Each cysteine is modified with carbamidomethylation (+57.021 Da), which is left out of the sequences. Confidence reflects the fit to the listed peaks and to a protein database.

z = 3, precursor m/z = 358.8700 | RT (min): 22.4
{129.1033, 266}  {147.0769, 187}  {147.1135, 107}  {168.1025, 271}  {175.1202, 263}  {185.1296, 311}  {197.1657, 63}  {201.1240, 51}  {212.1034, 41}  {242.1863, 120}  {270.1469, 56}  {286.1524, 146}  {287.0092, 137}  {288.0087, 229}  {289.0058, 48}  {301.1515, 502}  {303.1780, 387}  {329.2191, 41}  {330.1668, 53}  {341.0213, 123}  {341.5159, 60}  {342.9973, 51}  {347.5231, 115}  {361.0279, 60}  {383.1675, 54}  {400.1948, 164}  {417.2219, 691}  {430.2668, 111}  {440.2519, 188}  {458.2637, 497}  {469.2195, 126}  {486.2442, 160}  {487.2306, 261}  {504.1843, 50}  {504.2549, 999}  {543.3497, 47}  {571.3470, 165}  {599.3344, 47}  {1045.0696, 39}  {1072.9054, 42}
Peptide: KLSELSNQR
ID confidence: almost certain, 99%
Other contenders: -
PTMs: none; Theoretical neutral mass: 1073.5829 Da; Matched intensity: 60%; Cleavages seen: 7 of 8; Organism: Homo sapiens; Observed mass: 1073.588 Da
Annotation:
{129.1033, 266}(n/a)  {147.0769, 187}(n/a)  {147.1135, 107}(n/a)  {168.1025, 271}(n/a)  {175.1202, 263}(y1)  {185.1296, 311}(n/a)  {197.1657, 63}(n/a)  {201.1240, 51}(int. LS)  {212.1034, 41}(n/a)  {242.1863, 120}(b2)  {270.1469, 56}(n/a)  {286.1524, 146}(y2-NH3)  {287.0092, 137}(n/a)  {288.0087, 229}(n/a)  {289.0058, 48}(n/a)  {301.1515, 502}(n/a)  {303.1780, 387}(y2)  {329.2191, 41}(b3)  {330.1668, 53}(int. LSE)  {341.0213, 123}(n/a)  {341.5159, 60}(n/a)  {342.9973, 51}(n/a)  {347.5231, 115}(n/a)  {361.0279, 60}(n/a)  {383.1675, 54}(n/a)  {400.1948, 164}(y3-NH3)  {417.2219, 691}(y3)  {430.2668, 111}(a4)  {440.2519, 188}(b4-H2O)  {458.2637, 497}(b4)  {469.2195, 126}(n/a)  {486.2442, 160}(y4-H2O)  {487.2306, 261}(y4-NH3)  {504.1843, 50}(n/a)  {504.2549, 999}(y4)  {543.3497, 47}(a5)  {571.3470, 165}(b5)  {599.3344, 47}(y5-H2O)  {1045.0696, 39}(n/a)  {1072.9054, 42}(n/a)

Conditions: Material from Homo sapiens was analysed. Digestion protease: trypsin. Frag. method: HCD.